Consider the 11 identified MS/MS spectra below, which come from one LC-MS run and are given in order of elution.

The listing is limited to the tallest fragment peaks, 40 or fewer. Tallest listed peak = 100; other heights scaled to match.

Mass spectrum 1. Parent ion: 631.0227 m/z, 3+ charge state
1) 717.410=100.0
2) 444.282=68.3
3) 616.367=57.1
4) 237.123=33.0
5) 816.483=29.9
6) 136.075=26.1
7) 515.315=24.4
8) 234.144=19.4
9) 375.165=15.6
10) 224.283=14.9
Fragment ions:
m/z 234.144: y2
m/z 444.282: y4
m/z 515.315: y5
m/z 616.367: y6
m/z 717.410: y7
m/z 816.483: y8
m/z 375.165: b3-18
m/z 237.123: a2
m/z 136.075: imm. Y
Peptide candidates:
#1 YTQLKPTATAVTTAPISK 0.90
Matched intensity: 96%
Taxon: Saccharomyces cerevisiae
Measured neutral mass: 1890.046 Da

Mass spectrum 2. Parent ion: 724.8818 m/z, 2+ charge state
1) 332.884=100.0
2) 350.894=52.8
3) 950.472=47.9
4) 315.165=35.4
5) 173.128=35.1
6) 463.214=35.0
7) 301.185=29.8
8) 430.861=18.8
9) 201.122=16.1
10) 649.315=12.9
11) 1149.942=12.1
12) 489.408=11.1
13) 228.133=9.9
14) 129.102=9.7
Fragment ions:
m/z 463.214: y4
m/z 649.315: y6
m/z 950.472: y9
m/z 201.122: b2
m/z 315.165: b3
m/z 129.102: y1-18
m/z 173.128: a2
m/z 228.133: int(LN)
Peptide candidates:
#1 SLNALSTISVSNDK 0.90
Matched intensity: 47%
Taxon: Saccharomyces cerevisiae
Measured neutral mass: 1447.749 Da

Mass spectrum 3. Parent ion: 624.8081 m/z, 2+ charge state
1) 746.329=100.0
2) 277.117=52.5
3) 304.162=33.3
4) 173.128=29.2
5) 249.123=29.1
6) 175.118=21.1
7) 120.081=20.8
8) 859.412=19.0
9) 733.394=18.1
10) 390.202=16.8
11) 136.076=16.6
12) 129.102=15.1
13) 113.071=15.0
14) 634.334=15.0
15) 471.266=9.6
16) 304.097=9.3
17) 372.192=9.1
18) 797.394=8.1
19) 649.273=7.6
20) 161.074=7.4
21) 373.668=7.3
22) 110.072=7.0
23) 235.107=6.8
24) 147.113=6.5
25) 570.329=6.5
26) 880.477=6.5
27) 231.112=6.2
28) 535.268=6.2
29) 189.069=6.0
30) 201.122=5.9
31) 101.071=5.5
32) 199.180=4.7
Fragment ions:
m/z 175.118: y1
m/z 304.162: y2
m/z 649.273: y5
m/z 746.329: y6
m/z 373.668: y6^2
m/z 859.412: y7
m/z 277.117: b2
m/z 390.202: b3
m/z 372.192: b3-18
m/z 249.123: a2
m/z 120.081: imm. F
Peptide candidates:
#1 EFILPETDER 0.99
Matched intensity: 60%
Taxon: Saccharomyces cerevisiae
Measured neutral mass: 1247.602 Da

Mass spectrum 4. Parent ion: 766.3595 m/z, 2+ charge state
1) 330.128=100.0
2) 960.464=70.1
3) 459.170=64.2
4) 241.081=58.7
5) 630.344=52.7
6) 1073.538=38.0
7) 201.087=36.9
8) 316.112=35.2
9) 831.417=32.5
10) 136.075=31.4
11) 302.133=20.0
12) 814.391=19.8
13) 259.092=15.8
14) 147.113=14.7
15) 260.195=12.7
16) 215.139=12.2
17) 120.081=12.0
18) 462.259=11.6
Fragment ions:
m/z 147.113: y1
m/z 260.195: y2
m/z 462.259: y4
m/z 630.344: y6
m/z 831.417: y8
m/z 960.464: y9
m/z 1073.538: y10
m/z 259.092: b2
m/z 330.128: b3
m/z 459.170: b4
m/z 814.391: y8-17
m/z 241.081: b2-18
m/z 302.133: a3
m/z 201.087: int(AE)
m/z 316.112: int(DAE)
Peptide candidates:
#1 [+42.0106]-TDAEIENSPASDLK 0.99
Matched intensity: 91%
Taxon: Saccharomyces cerevisiae
Measured neutral mass: 1530.704 Da

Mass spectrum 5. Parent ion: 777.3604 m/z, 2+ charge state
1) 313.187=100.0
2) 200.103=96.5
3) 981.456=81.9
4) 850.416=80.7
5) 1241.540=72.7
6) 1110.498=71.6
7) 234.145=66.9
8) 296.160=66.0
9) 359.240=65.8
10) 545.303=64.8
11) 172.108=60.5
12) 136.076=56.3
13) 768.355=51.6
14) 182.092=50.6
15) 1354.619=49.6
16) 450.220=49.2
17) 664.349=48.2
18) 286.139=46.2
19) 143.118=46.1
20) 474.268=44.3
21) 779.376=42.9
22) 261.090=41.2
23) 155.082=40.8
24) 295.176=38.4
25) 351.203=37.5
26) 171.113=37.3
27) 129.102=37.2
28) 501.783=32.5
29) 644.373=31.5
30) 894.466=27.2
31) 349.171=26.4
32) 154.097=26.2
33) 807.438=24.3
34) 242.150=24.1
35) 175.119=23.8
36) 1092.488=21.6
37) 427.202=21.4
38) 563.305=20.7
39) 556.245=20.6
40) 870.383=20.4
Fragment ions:
m/z 234.145: y2
m/z 349.171: y3
m/z 450.220: y4
m/z 563.305: y5
m/z 664.349: y6
m/z 779.376: y7
m/z 850.416: y8
m/z 981.456: y9
m/z 1110.498: y10
m/z 1241.540: y11
m/z 1354.619: y12
m/z 200.103: b2
m/z 313.187: b3
m/z 129.102: y1-18
m/z 1092.488: y10-18
m/z 182.092: b2-18
m/z 295.176: b3-18
m/z 296.160: b3-17
m/z 427.202: b4-17
m/z 556.245: b5-17
m/z 172.108: a2
m/z 768.355: precursor-18^2
m/z 261.090: int(ME)
Peptide candidates:
#1 QALMEMADTLTDSK 0.99
Matched intensity: 65%
Taxon: Saccharomyces cerevisiae
Measured neutral mass: 1552.706 Da

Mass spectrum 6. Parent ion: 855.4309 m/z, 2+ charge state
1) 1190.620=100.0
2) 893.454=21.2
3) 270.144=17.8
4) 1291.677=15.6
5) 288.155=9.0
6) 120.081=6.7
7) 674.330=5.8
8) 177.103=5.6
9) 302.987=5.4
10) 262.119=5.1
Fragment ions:
m/z 893.454: y8
m/z 1190.620: y11
m/z 1291.677: y12
m/z 288.155: b3
m/z 270.144: b3-18
Peptide candidates:
#1 SSLMTPSLSSVMSQVR 0.90
Matched intensity: 85%
Taxon: Saccharomyces cerevisiae
Measured neutral mass: 1708.847 Da

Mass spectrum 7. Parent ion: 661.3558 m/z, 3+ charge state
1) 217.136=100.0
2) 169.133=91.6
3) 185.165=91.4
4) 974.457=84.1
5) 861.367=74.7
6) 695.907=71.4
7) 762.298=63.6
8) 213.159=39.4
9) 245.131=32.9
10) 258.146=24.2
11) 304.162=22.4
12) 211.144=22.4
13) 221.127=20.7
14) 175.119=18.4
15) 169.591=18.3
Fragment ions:
m/z 175.119: y1
m/z 304.162: y2
m/z 762.298: y6
m/z 861.367: y7
m/z 974.457: y8
m/z 213.159: b2
m/z 185.165: a2
m/z 211.144: int(PI)
Peptide candidates:
#1 VISTPIINAVLVNDNDER 0.90
Matched intensity: 54%
Taxon: Saccharomyces cerevisiae
Measured neutral mass: 1981.046 Da

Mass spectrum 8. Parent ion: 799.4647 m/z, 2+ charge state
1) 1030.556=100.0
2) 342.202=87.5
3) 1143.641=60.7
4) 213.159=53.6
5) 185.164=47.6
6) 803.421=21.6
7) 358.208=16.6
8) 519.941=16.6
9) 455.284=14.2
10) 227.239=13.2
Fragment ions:
m/z 803.421: y7
m/z 1030.556: y10
m/z 1143.641: y11
m/z 213.159: b2
m/z 342.202: b3
m/z 455.284: b4
m/z 185.164: a2
Peptide candidates:
#1 LVEILGGLSTPELTR 0.90
Matched intensity: 89%
Taxon: Saccharomyces cerevisiae
Measured neutral mass: 1596.915 Da

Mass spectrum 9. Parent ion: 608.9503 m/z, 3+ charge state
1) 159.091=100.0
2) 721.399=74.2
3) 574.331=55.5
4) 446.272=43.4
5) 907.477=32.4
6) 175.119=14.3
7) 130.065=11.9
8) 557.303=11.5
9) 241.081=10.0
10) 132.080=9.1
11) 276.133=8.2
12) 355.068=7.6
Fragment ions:
m/z 175.119: y1
m/z 446.272: y4
m/z 574.331: y5
m/z 721.399: y6
m/z 907.477: y7
m/z 557.303: y5-17
m/z 241.081: b2-17
m/z 276.133: int(FQ)
m/z 159.091: imm. W
Peptide candidates:
#1 QEESDSIEWFQSALR 0.90
Matched intensity: 92%
Taxon: Saccharomyces cerevisiae
Measured neutral mass: 1823.829 Da

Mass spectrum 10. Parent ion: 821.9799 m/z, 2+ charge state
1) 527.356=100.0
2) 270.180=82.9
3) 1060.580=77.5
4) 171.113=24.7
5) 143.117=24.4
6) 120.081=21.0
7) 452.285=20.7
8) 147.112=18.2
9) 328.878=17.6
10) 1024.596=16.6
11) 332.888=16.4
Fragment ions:
m/z 147.112: y1
m/z 527.356: y5
m/z 1060.580: y10
m/z 171.113: b2
m/z 270.180: b3
m/z 452.285: b5-18
m/z 143.117: a2
m/z 120.081: imm. F
Peptide candidates:
#1 GIVLSLGSNQFPLAVK 0.90
Matched intensity: 88%
Taxon: Saccharomyces cerevisiae
Measured neutral mass: 1641.945 Da

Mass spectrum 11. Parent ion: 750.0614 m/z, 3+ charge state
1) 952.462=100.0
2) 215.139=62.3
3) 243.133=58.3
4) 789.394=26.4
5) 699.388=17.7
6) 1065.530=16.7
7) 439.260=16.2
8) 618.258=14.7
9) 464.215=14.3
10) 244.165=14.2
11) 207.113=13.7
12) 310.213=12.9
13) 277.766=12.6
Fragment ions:
m/z 789.394: y7
m/z 952.462: y8
m/z 1065.530: y9
m/z 243.133: b2
m/z 699.388: b6
m/z 439.260: b4-18
m/z 215.139: a2
Peptide candidates:
#1 IELTIEPSSVNIYADEDLVK 0.90
Matched intensity: 78%
Taxon: Saccharomyces cerevisiae
Measured neutral mass: 2247.162 Da

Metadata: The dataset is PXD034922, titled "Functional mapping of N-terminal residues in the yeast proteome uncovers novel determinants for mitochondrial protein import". In terms of species, the sample is from Saccharomyces cerevisiae. The study tests whether N-terminal acetyltransferases NatA, NatB and NatC bind translating ribosomes that make specific sets of proteins, especially mitochondrial precursors for NatC. Protein A-tagged catalytic subunits (Ard1p, Nat3p, Mak3p) were immunoprecipitated by selective translating ribosome affinity purification, with an untagged strain as control. Co-purified proteins were identified by label-free LC-MS/MS in two independent experiments. Experimental condition: strain: BY4741; material: cells; genotype: ARD1-protein A tagged; treatment: bait Ard1p (NatA); extract: IgG affinity purification of translating ribosomes (sel-TRAP). The proteins had been digested by trypsin. MS/MS on Q Exactive, fragmentation by HCD.